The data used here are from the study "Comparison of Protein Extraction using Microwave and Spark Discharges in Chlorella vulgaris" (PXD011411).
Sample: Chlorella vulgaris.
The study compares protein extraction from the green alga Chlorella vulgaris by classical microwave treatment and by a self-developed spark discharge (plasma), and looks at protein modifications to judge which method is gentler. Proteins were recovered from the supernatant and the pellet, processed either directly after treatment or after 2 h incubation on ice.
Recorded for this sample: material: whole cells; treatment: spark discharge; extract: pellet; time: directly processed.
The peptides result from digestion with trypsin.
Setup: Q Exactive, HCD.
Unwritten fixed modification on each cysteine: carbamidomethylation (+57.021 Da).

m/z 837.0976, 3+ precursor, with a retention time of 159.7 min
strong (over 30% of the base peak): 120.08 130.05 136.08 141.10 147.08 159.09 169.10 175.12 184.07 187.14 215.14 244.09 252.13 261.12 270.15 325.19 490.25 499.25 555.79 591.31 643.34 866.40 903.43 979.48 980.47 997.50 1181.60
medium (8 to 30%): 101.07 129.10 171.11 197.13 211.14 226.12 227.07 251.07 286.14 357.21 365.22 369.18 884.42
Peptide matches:
- NPLNQDTTLLAVLDGTAEPATINQ - 0.90
Molecular formula: C107H177N29O40; Precursor error: +0.1 ppm; Share of listed intensity explained: 44%; Protein: STI1/HOP DP domain-containing protein (D9Q98_000335, A0A9D4Z1J1); Position in protein: 273-296; Organism: Chlorella vulgaris; Precursor neutral mass: 2508.271 Da; Residues whose order the peaks leave open: N1-L3, N4-T8, L10-E18, P19-I22
Peaks accounted for: [(101.07, "Q immonium"), (130.05, "y1-NH3"), (147.08, "y1"), (244.09, "y2-NH3"), (252.13, "int. PAT-H2O"), (261.12, "y2"), (270.15, "int. PAT"), (286.14, "int. LDG"), (325.19, "b3"), (369.18, "int. AEPA"), (643.34, "y6"), (866.40, "b8-H2O"), (884.42, "b8"), (979.48, "b9-H2O"), (980.47, "b9-NH3"), (997.50, "b9")]